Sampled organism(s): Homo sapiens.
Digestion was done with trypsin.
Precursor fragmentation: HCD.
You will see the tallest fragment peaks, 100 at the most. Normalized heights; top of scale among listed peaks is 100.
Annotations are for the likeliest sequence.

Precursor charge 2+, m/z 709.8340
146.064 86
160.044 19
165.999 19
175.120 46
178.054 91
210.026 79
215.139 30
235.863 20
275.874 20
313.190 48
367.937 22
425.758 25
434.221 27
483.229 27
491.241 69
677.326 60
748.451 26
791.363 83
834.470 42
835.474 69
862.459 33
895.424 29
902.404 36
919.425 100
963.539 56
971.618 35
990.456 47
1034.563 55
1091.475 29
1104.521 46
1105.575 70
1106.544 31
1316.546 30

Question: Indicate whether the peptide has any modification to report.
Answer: Negative.

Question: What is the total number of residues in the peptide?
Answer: 12 residues.

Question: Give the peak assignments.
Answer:
y1 175.12
y3 434.22
y4 491.24
y5 677.33
y6 791.36
y7 919.43
y8 990.46
y9 1104.52
y7-NH3 902.40
b5-NH3 483.23

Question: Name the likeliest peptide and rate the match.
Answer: {"LSNNAQNWGMQR": "high, 99%"}

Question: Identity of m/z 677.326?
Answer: At m/z 677.326 the ion is y5, which denotes the last 5 residues (WGMQR), charge 1+.

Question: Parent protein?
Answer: Bifunctional 3'-phosphoadenosine 5'-phosphosulfate synthase 1 (PAPSS1, O43252), residues 13 to 24.